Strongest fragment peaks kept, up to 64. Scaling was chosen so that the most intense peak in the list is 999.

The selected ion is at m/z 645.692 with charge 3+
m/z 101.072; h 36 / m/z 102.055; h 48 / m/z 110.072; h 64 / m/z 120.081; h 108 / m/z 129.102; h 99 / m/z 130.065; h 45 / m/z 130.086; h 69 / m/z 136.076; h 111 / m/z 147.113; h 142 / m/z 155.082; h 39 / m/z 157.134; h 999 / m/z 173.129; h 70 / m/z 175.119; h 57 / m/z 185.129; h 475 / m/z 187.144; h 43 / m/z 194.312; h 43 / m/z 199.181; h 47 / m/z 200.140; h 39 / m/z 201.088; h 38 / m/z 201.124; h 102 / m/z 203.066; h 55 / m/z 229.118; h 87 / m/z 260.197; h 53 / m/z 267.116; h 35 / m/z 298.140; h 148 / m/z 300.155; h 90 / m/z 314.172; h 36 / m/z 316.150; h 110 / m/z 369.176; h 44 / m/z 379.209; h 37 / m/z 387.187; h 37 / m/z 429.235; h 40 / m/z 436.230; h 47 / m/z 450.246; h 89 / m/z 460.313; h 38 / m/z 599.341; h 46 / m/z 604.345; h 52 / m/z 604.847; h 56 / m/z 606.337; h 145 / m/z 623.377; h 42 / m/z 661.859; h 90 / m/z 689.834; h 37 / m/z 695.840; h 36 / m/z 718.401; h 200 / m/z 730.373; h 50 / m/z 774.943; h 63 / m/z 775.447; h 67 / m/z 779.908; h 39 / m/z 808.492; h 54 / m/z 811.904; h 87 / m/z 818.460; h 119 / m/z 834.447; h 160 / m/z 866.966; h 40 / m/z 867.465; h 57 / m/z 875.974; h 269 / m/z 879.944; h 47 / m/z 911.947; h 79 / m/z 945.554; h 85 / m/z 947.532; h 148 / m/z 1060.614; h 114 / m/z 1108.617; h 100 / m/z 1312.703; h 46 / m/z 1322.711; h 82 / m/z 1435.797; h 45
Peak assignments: [(157.134, "a2"), (185.129, "b2"), (875.974, "y15²⁺"), (718.401, "y12²⁺"), (298.140, "int(LN(deam)S-H2O)"), (818.460, "y14²⁺"), (136.076, "immonium Y"), (316.150, "int(LN(deam)S)"), (201.124, "int(SI)"), (1108.617, "y9"), (661.859, "y11²⁺"), (300.155, "b3"), (229.118, "int(LN(deam))"), (945.554, "y8"), (1322.711, "y11"), (173.129, "int(SI-CO)"), (775.447, "y13²⁺ 13C"), (110.072, "immonium H"), (774.943, "y13²⁺"), (867.465, "y15-NH3²⁺"), (604.847, "y10²⁺ 13C"), (203.066, "int(N(deam)S)"), (808.492, "y7"), (604.345, "y10²⁺"), (1435.797, "y12"), (369.176, "b4-H2O"), (866.966, "y15-H2O²⁺"), (429.235, "int(LN(deam)SI)"), (387.187, "b4")]
Likeliest peptide: ALN(deam)SIIDVYHKYSLIKG - almost certain
Mods: deamidation on N3 | Share of listed intensity explained: 63% | Bonds covered: 9 of 16 | Precursor neutral mass: 1934.054 Da

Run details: This sample is of Homo sapiens origin. Experimental condition: material: saliva; clinical group: healthy; fraction: 6. Fragmentation by HCD.